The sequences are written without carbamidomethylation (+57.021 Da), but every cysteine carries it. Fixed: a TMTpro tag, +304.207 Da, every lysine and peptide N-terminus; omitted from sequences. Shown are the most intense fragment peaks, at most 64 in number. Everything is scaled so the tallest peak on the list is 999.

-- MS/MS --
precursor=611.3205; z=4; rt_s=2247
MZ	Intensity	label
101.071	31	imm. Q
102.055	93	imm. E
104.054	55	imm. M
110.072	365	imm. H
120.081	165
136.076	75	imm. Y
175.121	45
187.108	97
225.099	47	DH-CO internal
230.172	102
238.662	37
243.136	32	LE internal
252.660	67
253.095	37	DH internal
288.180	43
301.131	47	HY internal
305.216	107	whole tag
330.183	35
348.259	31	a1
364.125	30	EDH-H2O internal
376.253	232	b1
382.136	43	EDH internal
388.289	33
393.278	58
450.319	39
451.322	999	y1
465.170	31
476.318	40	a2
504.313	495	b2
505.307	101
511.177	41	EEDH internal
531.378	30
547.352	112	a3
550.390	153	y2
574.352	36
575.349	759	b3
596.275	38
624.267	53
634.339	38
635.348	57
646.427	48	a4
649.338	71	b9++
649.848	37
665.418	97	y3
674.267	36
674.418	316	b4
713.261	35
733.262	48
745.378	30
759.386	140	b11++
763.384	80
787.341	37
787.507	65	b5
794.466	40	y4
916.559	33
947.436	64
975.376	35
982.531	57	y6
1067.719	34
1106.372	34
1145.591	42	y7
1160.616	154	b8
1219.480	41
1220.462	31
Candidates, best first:
  AQAVLEEDHYGMEDVK, probability 99%
Chemical formula: C94[13C]14H170N22[15N]4O35S | Calculated mass: 2441.2394 Da | Explained intensity: 74% | Bond coverage: 13 of 15 | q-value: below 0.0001 | From protein: Lon protease homolog, mitochondrial (Lonp1, Q8CGK3) | Organism: Mus musculus

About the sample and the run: The sample was prepared from Mus musculus. Sample conditions: material: medial prefrontal cortex. Protease for the digest: trypsin. Analysis was carried out on Orbitrap Fusion Lumos.